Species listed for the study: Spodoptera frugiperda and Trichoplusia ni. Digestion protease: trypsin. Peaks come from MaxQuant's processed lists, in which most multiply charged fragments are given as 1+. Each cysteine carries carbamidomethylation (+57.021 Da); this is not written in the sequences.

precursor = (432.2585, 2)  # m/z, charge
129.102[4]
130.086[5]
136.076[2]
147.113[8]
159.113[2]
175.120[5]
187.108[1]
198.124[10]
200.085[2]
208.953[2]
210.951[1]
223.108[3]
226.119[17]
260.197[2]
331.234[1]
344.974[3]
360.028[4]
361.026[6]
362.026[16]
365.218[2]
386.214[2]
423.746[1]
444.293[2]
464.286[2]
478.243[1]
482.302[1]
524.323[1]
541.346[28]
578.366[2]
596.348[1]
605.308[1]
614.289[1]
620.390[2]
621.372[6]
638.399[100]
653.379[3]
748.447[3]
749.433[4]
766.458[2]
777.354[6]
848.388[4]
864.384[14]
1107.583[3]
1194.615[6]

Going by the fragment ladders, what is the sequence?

The precursor sits at m/z 432.2585 with charge 2+, so the neutral mass is 862.502 Da.

y-ion ladder, read starting at the C-terminus, from H2O plus a proton (19.018):
y1 175.120: +156.102 = R
y 444.293: +269.173 = a mass that would fit L/I + R
y 541.346: +97.053 = P
y 638.399: +97.053 = P
y 766.458: +128.059 = Q
From the last y ion to the whole peptide (MH+): 97.05 = P

Together the steps give PQPP<gap 269.173>R, with each open stretch written as its mass.

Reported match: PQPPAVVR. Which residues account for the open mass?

269.173 = AVV (calculated 269.174)
Calculated mass 862.502 Da; observed 862.502 Da.

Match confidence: 0.99
What each peak is:
  175.120 y1+
  444.293 y4+
  541.346 y5+
  638.399 y6+
  766.458 y7+
  226.119 b2+
  524.323 y5-NH3+
  621.372 y6-NH3+
  749.433 y7-NH3+
  198.124 a2+
  423.746 precursor-NH3++
  365.218 internal PPAV
  464.286 internal PPAVV